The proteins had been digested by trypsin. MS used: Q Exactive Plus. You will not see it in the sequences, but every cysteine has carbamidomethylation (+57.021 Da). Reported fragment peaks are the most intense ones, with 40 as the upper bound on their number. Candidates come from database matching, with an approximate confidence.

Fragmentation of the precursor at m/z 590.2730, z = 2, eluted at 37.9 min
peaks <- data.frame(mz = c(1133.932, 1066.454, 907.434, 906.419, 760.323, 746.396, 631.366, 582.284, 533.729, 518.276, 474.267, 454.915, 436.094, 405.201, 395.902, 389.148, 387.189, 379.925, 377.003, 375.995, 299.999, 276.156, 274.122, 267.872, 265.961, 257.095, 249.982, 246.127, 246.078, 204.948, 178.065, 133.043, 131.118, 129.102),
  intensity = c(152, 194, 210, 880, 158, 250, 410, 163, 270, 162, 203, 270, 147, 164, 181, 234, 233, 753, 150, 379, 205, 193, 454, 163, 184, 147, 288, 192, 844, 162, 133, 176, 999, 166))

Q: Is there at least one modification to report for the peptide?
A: The answer is no.

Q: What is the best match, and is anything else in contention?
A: ICCDLIEEK (very strong, 99%)

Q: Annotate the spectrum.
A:
- y(1)-H2O, 129.102
- imm(C(cam)), 133.043
- a(2), 246.127
- b(2), 274.122
- y(2), 276.156
- y(3)-H2O, 387.189
- internal-CDL, 389.148
- y(3), 405.201
- internal-CCD, 436.094
- y(4), 518.276
- y(8)^2, 533.729
- y(5), 631.366
- y(6), 746.396
- y(7), 906.419
- y(8), 1066.454

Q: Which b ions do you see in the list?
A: b2.